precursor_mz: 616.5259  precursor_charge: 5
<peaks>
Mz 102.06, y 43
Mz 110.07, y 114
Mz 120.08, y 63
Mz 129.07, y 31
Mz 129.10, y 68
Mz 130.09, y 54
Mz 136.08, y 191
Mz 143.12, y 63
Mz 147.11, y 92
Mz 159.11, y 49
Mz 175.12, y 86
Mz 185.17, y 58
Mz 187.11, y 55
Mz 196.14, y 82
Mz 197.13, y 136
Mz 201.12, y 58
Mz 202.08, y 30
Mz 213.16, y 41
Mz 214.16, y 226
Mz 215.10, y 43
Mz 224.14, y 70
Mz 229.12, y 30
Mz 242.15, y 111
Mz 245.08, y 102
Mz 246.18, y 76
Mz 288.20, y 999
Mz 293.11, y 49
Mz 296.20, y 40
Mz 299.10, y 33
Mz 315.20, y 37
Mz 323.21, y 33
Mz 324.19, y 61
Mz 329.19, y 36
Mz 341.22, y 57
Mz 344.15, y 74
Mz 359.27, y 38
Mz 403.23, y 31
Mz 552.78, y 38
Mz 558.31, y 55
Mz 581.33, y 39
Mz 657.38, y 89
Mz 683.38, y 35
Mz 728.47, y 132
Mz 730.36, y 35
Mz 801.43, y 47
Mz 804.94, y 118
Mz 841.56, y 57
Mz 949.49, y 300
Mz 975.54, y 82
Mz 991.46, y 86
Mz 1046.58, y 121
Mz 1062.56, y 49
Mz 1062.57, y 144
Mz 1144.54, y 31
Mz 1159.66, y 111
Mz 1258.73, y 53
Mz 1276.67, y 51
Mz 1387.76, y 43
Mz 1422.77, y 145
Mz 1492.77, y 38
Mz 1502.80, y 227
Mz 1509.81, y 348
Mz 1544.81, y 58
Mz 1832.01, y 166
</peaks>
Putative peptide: GLHHLVYEIVDNSVDEVLAGHGDHIIVK, firm
Modifications: none
Molecular formula: C138H216N38O42
Calculated mass: 3077.5934 Da
Precursor error: -0.1 ppm
Share of listed intensity explained: 39%
Protein: DNA topoisomerase 4 subunit B (parE, Q59192)
Precursor neutral mass: 3077.593 Da
Interpreted peaks: 147.11 is y1, 246.18 is y2, 359.27 is y3, 242.15 is y6 3+, 975.54 is y9, 1046.58 is y10, 1159.66 is y11, 1258.73 is y12, 1387.76 is y13, 1502.80 is y14, 801.43 is y15 2+, 558.31 is b5, 657.38 is b6, 329.19 is b6 2+, 949.49 is b8, 1062.57 is b9, 1276.67 is b11, 129.10 is y1-H2O, 130.09 is y1-NH3, 730.36 is b13-H2O 2+, 143.12 is a2, 341.22 is internal VLAG, 344.15 is internal VDE, 102.06 is E immonium, 110.07 is H immonium, 136.08 is Y immonium

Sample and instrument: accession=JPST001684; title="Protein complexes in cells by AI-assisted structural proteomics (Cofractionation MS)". This sample is of Bacillus subtilis subsp. subtilis str. 168 origin. Experimental condition: strain: 168. Digested with trypsin. Analysis was carried out on Q Exactive.